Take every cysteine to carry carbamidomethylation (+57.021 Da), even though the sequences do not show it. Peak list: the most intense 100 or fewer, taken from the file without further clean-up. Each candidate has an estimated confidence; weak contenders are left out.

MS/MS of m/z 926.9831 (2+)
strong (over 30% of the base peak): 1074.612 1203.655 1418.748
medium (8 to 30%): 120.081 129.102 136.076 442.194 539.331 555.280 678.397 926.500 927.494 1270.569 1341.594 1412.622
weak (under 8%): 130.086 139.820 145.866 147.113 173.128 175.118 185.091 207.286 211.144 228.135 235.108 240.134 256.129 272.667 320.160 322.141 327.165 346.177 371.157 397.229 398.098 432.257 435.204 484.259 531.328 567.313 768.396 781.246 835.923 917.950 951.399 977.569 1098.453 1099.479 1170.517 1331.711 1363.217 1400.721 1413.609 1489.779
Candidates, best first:
1. ISYASQEPWLFVGTVR (0.50)
2. ISYASQEPWLFVASVR (0.40)
Another sequence also explains some of the peaks.
Measured neutral mass: 1851.952 Da
Peaks accounted for, taking the likeliest candidate:
m/z 1074.61: y9
m/z 1418.75: y12
m/z 1203.66: y10
m/z 136.08: Imm-Y
m/z 442.19: internal SQEP
m/z 678.40: y6
m/z 120.08: Imm-F
m/z 1331.71: y11
m/z 1489.78: y13
m/z 432.26: y4
m/z 175.12: y1
m/z 346.18: b3-18
m/z 1400.72: y12-18
m/z 322.14: internal SYA
m/z 235.11: internal YA
m/z 173.13: a2
m/z 531.33: y5
m/z 977.57: y8

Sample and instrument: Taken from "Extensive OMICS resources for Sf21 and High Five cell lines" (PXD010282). The study's record names Spodoptera frugiperda and Trichoplusia ni. Conditions of this sample: strain: High Five; material: cells; extract: tryptic peptides, high pH reversed-phase prefractionated; method: MaxQuant Andromeda peak list, HCD FTMS. The sample was digested using trypsin. The software merged each recognised isotope cluster into one peak at charge 1.